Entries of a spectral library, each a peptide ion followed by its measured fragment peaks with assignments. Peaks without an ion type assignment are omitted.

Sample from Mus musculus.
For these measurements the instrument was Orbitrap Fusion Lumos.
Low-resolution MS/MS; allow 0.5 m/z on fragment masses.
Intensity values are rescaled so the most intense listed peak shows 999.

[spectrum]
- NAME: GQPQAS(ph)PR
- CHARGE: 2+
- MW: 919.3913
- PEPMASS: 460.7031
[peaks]
[169.08, 357] <b(2)-NH3>
[175.12, 136] <y(1)>
[186.05, 264] <b(2)>
[266.17, 52] <b(3)-NH3>
[272.17, 599] <y(2)>
[341.13, 97] <y(3)-H3PO4>
[368.28, 147] <y(6)^2>
[393.24, 87] <b(4)-H2O>
[510.22, 64] <y(4)>
[540.23, 218] <y(5)-H3PO4>
[620.23, 87] <y(5)-H2O>
[637.24, 999] <y(6)-H3PO4>
[638.27, 432] <y(5)>
[639.35, 48] <y(5) 13C>
[735.25, 75] <y(6)>
Match probability: 99%

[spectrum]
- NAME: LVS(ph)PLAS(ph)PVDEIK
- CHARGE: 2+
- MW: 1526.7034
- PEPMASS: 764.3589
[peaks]
[129.11, 249] <y(1)-H2O>
[147.08, 350] <y(1)>
[185.19, 559] <a(2)>
[195.09, 184] <b(2)-H2O>
[213.01, 328] <b(2)>
[260.24, 374] <y(2)>
[282.14, 503] <b(3)-H3PO4>
[371.16, 241] <y(3)-H2O>
[379.20, 339] <b(4)-H3PO4>
[380.07, 345] <b(3)>
[389.11, 206] <y(3)>
[504.18, 551] <y(4)>
[609.47, 273] <y(11)-H3PO4^2>
[658.28, 187] <y(11)^2>
[661.11, 264] <b(6)>
[700.35, 795] <y(6)>
[701.26, 266] <y(6) 13C>
[769.34, 379] <y(7)-H3PO4>
[840.38, 999] <y(8)-H3PO4>
[841.50, 256] <y(8)-H3PO4 13C>
[867.20, 236] <y(7)>
[938.43, 185] <y(8)>
[953.37, 260] <y(9)-H3PO4>
[1050.57, 302] <y(10)-H3PO4>
[1051.60, 337] <y(9)>
[1148.55, 193] <y(10)>
Match probability: 99%